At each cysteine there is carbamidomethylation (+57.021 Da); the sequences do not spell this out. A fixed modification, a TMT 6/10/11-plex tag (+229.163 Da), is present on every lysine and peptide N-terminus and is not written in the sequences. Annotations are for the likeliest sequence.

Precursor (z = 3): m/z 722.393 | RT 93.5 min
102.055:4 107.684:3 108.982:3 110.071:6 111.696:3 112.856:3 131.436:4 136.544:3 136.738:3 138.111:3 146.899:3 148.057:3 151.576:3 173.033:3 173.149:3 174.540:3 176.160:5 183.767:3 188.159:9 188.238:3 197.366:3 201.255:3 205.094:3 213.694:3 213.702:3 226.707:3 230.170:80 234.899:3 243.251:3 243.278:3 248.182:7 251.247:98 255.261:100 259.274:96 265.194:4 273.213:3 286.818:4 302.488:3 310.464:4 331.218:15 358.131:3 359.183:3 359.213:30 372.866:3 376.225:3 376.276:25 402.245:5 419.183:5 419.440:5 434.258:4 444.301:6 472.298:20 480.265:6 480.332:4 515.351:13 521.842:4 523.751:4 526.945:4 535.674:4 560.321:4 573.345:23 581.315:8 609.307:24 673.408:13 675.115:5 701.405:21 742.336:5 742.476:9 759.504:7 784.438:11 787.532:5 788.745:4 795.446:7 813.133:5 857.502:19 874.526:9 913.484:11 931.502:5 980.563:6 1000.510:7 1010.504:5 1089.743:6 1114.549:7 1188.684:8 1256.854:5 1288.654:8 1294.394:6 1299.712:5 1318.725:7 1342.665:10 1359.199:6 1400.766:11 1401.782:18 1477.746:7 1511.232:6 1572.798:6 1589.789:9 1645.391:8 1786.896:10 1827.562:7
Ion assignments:
mz,ion
376.276,y1+ +K
759.504,y4+ +NLR
874.526,y5+ +D
1188.684,y8+ +SNI
359.213,b1+ +E
472.298,b2+ +I
573.345,b3+ +T
701.405,b4+ +Q
515.351,y2-NH3+
742.476,y4-NH3+
857.502,y5-NH3+
1299.712,y9-H2O+
1400.766,y10-CH4SO+
784.438,b5-CH4SO+
913.484,b6-CH4SO+
1000.510,b7-CH4SO+
1342.665,b10-CH4SO+
331.218,a1+
444.301,a2+
673.408,a4+
102.055,E immonium
230.170,whole tag
Peptide call: EITQM[Oxidation]ESNIDNLRK
Confidence: very strong
Runners-up: none found
Chemical formula: C85[13C]8H159N23[15N]2O31S
Monoisotopic mass: 2164.1564 Da
Share of listed intensity explained: 35%
Protein: Tektin (MGAL_10B089700, A0A8B6FPY5)
Position in protein: 330-343
Precursor neutral mass: 2164.157 Da

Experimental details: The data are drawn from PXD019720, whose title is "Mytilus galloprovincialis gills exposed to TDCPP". Organism of origin: Mytilus galloprovincialis. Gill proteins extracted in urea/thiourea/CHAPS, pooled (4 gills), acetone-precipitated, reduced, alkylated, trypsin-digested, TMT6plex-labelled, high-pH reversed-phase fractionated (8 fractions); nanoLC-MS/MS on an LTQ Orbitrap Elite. Sample details: run type: fraction series; material: gills; mixed conditions: control, solvent control (acetone) and TDCPP 10 µg/L at 7 and 28 days; extract: high pH reversed-phase peptide fraction; fraction: fraction 4. Enzymatic digestion was performed using trypsin. For these measurements the instrument was LTQ Orbitrap Elite.